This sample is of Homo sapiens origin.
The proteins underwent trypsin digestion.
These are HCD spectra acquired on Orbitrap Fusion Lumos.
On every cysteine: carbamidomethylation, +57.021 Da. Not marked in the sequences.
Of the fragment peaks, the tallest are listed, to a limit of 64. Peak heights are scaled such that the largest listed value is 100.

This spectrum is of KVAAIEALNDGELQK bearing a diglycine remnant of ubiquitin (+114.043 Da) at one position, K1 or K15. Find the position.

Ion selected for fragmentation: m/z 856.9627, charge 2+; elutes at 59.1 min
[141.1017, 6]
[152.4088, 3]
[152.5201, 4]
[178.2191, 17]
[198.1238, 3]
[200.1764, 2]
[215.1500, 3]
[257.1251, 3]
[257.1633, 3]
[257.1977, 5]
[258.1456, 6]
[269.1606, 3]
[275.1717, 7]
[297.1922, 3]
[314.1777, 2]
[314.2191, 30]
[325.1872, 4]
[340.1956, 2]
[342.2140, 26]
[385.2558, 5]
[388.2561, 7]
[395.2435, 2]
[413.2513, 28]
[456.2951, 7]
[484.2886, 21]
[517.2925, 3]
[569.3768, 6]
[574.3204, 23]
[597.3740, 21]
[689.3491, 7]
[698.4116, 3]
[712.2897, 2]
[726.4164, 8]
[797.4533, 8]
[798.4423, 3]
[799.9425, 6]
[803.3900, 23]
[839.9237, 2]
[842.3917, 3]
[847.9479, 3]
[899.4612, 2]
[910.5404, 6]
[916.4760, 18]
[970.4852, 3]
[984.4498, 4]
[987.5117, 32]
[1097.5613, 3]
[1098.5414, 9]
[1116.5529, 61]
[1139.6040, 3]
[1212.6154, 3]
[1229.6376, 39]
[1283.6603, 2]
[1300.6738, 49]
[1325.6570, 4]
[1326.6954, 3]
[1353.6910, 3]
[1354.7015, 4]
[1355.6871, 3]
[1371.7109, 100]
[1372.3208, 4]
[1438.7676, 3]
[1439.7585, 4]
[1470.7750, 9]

The modification lies on K1, hence K(+114.04)VAAIEALNDGELQK. Compatible with y10 at 1116.5529, y12 at 1300.6738 and y13 at 1371.7109: K1. Not compatible: K15.

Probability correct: 0.99
Marked peaks: [(215.1500, "a1"), (257.1633, "y2-H2O"), (258.1456, "y2-NH3"), (275.1717, "y2"), (314.2191, "a2"), (325.1872, "b2-NH3"), (342.2140, "b2"), (385.2558, "a3"), (388.2561, "y3"), (395.2435, "b3-H2O"), (413.2513, "b3"), (456.2951, "a4"), (484.2886, "b4"), (569.3768, "a5"), (574.3204, "y5"), (597.3740, "b5"), (689.3491, "y6"), (726.4164, "b6"), (797.4533, "b7"), (803.3900, "y7"), (910.5404, "b8"), (916.4760, "y8"), (970.4852, "y9-NH3"), (987.5117, "y9"), (1098.5414, "y10-H2O"), (1116.5529, "y10"), (1139.6040, "b10"), (1212.6154, "y11-NH3"), (1229.6376, "y11"), (1283.6603, "y12-NH3"), (1300.6738, "y12"), (1353.6910, "y13-H2O"), (1354.7015, "y13-H2O isotope"), (1371.7109, "y13"), (1438.7676, "b13"), (1439.7585, "b13 isotope"), (1470.7750, "y14")]